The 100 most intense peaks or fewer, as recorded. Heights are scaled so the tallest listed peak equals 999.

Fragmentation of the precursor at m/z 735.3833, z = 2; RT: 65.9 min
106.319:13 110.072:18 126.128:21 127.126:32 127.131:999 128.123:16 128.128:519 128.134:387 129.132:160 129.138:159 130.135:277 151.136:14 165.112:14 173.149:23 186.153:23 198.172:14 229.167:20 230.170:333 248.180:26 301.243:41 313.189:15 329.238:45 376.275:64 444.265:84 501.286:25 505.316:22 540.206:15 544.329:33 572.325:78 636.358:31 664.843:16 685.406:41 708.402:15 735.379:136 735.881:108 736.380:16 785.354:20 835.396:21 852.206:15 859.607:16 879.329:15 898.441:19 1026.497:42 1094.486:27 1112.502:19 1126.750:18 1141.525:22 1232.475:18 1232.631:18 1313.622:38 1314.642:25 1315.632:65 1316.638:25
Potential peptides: {"[TMT6plex]-VDGALC[Methylthio]MEK[TMT6plex]": "99%"}
PTMs: a TMT 6/10/11-plex tag on the N-terminus, methylthio (MMTS) blocking on C6 and a TMT 6/10/11-plex tag on K9; Formula: C56[13C]8H110N12[15N]2O18S3; Precursor error: +1.8 ppm; Explained intensity: 88%; Bond coverage: 8 of 8; Neutral mass: 1468.752 Da; Residues whose order the peaks leave open: none
What each peak is: reporter at 126.128, reporter at 127.126, reporter at 127.131, reporter at 128.123, reporter at 128.128, reporter at 128.134, reporter at 129.132, reporter at 129.138, reporter at 130.135, intact tag at 230.170, a1 at 301.243, b1 at 329.238, y1 at 376.275, b2 at 444.265, b3 at 501.286, y2 at 505.316, a4 at 544.329, b4 at 572.325, y3 at 636.358, b5 at 685.406, prec^2 at 735.379, prec^2 M+1 at 735.881, prec^2 M+2 at 736.380, y4 at 785.354, y5 at 898.441, y7 at 1026.497, b8 at 1094.486, y8 at 1141.525

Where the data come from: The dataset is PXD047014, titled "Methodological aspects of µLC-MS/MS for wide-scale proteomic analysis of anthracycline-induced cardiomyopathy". Source organism: Oryctolagus cuniculus. The sample: strain: New Zealand White; material: left ventricular myocardium; tmt channels: daunorubicin-treated and saline control, 3 animals each. The proteins underwent trypsin digestion. Instrument used: Q Exactive. Fragmentation used: HCD.